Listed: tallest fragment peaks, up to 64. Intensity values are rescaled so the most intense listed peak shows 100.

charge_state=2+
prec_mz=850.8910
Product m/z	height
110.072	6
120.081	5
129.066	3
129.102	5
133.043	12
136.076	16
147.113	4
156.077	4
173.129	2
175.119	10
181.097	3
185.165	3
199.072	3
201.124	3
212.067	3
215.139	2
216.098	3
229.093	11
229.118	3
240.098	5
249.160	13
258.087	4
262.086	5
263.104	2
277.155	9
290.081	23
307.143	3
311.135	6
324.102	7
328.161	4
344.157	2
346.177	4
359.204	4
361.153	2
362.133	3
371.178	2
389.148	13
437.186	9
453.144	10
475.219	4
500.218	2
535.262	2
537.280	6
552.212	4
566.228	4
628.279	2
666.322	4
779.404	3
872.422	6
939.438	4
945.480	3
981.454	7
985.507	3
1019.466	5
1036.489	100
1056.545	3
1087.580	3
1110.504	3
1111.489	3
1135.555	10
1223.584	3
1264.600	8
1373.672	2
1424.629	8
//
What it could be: {"IYC(cam)EVPC(cam)IEQAYR": 0.99}
Calculated monoisotopic mass: 1699.7698 Da | Precursor error: -1.4 ppm | Intensity explained: 68% | Backbone bonds with an ion: 9 of 12 | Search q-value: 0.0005 | Precursor neutral mass: 1699.767 Da
Marked peaks:
m/z 175.119: y1
m/z 537.280: y4
m/z 666.322: y5
m/z 779.404: y6
m/z 939.438: y7
m/z 1036.489: y8
m/z 1135.555: y9
m/z 1264.600: y10
m/z 1424.629: y11
m/z 277.155: b2
m/z 437.186: b3
m/z 566.228: b4
m/z 1019.466: y8-NH3
m/z 249.160: a2
m/z 201.124: internal EV-CO
m/z 229.118: internal EV
m/z 262.086: internal C(cam)E-CO
m/z 290.081: internal C(cam)E
m/z 324.102: internal YC(cam)
m/z 371.178: internal PC(cam)I
m/z 389.148: internal C(cam)EV
m/z 453.144: internal YC(cam)E
m/z 500.218: internal PC(cam)IE
m/z 552.212: internal YC(cam)EV
m/z 628.279: internal PC(cam)IEQ
m/z 133.043: C(cam) immonium
m/z 136.076: Y immonium

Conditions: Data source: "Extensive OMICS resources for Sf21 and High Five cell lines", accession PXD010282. Organisms in this study: Spodoptera frugiperda and Trichoplusia ni. Sample details: strain: Sf21; material: cells; extract: tryptic peptides, high pH reversed-phase prefractionated; method: MaxQuant Andromeda peak list, HCD FTMS. Protease for the digest: trypsin. The peak lists were processed by MaxQuant, which moves fragments of known charge to their 1+ m/z.